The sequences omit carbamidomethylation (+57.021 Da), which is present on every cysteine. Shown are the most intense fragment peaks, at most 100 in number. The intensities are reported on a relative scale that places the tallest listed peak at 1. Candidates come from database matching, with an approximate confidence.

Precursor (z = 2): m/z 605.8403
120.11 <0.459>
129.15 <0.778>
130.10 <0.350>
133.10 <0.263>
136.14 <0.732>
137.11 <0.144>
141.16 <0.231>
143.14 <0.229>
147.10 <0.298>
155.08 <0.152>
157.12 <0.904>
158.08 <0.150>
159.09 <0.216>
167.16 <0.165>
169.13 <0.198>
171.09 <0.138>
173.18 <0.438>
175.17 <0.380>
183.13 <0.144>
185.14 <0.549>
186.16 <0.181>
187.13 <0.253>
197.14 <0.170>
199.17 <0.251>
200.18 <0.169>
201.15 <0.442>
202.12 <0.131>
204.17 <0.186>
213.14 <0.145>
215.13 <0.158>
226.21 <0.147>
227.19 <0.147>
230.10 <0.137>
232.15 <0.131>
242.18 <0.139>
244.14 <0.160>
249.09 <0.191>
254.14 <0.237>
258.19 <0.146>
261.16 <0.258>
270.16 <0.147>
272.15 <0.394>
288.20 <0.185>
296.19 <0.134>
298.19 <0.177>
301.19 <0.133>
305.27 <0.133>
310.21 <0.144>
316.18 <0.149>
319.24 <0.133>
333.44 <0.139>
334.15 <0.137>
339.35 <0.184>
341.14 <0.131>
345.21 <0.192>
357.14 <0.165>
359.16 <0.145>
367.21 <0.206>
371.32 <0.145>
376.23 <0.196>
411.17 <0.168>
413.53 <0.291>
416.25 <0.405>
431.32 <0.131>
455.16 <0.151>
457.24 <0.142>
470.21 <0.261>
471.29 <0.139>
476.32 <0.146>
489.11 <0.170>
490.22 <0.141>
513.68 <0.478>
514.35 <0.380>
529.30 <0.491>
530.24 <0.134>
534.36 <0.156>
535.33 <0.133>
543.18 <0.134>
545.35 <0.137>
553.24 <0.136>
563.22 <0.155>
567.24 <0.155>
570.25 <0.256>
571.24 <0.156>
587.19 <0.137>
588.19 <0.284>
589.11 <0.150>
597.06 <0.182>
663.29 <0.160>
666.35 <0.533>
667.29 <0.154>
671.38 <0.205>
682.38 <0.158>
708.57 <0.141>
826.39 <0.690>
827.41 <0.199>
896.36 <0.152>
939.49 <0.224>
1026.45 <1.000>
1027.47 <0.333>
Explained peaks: 175.17 y1 +R; 288.20 y2 +I; 345.21 y3 +G; 416.25 y4 +A; 529.30 y5 +L; 666.35 y6 +H; 826.39 y7 +C; 939.49 y8 +L; 1026.45 y9 +S; 513.68 y9 2+; 185.14 b2 +AI; 272.15 b3 +S; 545.35 b5 +LC; 682.38 b6 +H; 270.16 y2-H2O; 167.16 b2-H2O; 254.14 b3-H2O; 367.21 b4-H2O; 157.12 a2; 244.14 a3; 597.06 parent-H2O 2+; 530.24 y5 isotope; 667.29 y6 isotope; 827.41 y7 isotope; 1027.47 y9 isotope
Proposed peptides:
- AISLCHLAGIR (firm, 99%)
Modifications: only the fixed ones; Molecular formula: C52H91N17O14S; Precursor error: +0.7 ppm; Bond coverage: 9 of 10; Order taken from the database: A1-I2

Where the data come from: Material from Plasmodium berghei anka was analysed. Recorded for this sample: strain: ANKA; extract: anti-HA co-immunoprecipitation. The fragment scans are low resolution (about ±0.5 m/z).